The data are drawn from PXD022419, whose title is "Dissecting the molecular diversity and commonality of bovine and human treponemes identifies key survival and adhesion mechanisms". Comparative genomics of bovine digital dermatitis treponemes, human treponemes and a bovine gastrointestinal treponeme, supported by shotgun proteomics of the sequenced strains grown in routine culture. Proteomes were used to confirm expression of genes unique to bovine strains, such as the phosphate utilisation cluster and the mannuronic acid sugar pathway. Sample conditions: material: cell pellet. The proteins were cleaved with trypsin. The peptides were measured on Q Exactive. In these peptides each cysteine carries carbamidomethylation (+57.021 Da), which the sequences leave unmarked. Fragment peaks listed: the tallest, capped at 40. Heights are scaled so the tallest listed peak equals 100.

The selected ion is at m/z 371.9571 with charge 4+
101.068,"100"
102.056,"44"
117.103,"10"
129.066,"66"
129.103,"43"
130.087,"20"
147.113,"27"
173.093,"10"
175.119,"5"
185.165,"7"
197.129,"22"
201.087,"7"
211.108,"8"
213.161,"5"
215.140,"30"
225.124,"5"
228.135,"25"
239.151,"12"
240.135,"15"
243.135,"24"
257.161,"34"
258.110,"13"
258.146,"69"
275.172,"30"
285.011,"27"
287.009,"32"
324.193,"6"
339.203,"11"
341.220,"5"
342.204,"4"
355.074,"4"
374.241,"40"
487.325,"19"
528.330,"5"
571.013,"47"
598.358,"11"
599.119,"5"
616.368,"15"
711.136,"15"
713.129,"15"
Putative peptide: TKSPALQACPQKR
ID confidence: 90%
Other contenders: none in contention
Calculated monoisotopic mass: 1483.7929 Da; Precursor error: +4.3 ppm; Share of listed intensity explained: 5%; Bonds covered: 4 of 12; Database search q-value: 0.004; From protein: Small ribosomal subunit protein uS12 (rpsL, A0AAE6ISP4); Precursor neutral mass: 1483.799 Da; Stretches of unproven order: T1-A5, Q7-C9, P10-K12
Matched peaks: 243.135: b(5)++, 598.358: b(6), 528.330: y(4), 175.119: y(1)